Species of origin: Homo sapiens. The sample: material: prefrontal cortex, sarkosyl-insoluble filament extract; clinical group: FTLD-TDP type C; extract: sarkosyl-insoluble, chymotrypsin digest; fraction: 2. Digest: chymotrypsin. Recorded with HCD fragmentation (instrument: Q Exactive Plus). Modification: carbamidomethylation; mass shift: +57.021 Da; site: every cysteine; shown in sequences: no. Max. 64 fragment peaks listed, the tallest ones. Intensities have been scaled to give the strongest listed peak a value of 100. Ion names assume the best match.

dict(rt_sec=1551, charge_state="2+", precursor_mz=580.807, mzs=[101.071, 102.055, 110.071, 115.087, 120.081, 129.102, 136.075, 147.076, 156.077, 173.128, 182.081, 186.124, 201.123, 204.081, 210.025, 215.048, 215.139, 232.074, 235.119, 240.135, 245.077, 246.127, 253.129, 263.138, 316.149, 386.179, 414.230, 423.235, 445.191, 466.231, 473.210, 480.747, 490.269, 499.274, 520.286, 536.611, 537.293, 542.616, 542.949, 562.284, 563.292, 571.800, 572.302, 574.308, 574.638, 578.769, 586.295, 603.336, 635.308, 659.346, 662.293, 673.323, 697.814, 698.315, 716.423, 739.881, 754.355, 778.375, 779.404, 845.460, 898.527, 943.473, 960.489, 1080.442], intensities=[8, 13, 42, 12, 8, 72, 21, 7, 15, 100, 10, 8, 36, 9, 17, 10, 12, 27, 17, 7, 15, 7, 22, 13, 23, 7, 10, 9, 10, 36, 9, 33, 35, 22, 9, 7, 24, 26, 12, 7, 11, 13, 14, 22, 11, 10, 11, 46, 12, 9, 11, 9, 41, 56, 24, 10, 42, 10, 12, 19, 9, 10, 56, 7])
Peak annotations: 182.08 y1, 603.34 y4, 716.42 y5, 845.46 y6, 423.24 y6++, 960.49 y7, 480.75 y7++, 537.29 y8++, 201.12 b2, 316.15 b3, 445.19 b4, 490.27 b8++, 414.23 y6-H2O++, 173.13 a2, 571.80 parent-H2O++, 245.08 int. DE, 102.06 E immonium, 110.07 H immonium, 136.08 Y immonium, 572.30 parent-H2O++ isotope
Best hit: SLDELHRKY, probability 0.99
PTMs: none
Formula: C51H81N15O16
From protein: Sodium/potassium-transporting ATPase subunit alpha-1 (ATP1A1, P05023)
Position in protein: 47-55
Protein's organism: Homo sapiens
Order taken from the database: H6-K8